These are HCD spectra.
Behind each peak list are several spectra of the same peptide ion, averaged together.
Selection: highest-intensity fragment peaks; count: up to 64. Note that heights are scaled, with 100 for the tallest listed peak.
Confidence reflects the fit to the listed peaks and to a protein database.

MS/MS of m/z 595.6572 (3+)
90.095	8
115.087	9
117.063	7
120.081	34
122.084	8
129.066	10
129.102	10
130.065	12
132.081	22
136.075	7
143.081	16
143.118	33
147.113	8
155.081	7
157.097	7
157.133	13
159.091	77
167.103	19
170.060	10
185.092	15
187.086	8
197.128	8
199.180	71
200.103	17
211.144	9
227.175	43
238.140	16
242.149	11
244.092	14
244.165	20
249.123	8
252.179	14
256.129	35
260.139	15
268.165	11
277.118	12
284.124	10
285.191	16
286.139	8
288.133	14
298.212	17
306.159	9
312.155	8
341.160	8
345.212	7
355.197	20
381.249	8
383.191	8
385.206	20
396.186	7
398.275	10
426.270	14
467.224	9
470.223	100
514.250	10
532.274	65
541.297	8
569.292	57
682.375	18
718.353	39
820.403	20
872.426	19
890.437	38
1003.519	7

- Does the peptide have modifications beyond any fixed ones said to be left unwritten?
  Yes, a heavy SILAC label on R17.

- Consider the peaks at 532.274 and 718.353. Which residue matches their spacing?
  Observed difference: 186.079. Matching residue: tryptophan (W). Residue mass: 186.079.

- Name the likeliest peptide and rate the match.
    LLAAGIGDALATWFEAR[+10.0083] (very high, 99%)

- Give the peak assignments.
  imm. F (120.081) | imm. W (159.091) | a2 (199.180) | internal AAG (200.103) | b2 (227.175) | internal AGI (242.149) | internal GDA (244.092) | internal IGD (286.139) | b3 (298.212) | y3 (385.206) | a5 (398.275) | b5 (426.270) | y4 (532.274) | y5 (718.353) | y7-H2O (872.426) | y7 (890.437) | y8 (1003.519)

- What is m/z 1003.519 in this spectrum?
  m/z 1003.519 corresponds to y8, i.e. the last 8 residues (LATWFEAR), charge 1+.

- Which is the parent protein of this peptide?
  Glycerol dehydrogenase (gldA, P0A9S5), residues 164 to 180.

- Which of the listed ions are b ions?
  b2, b3 and b5.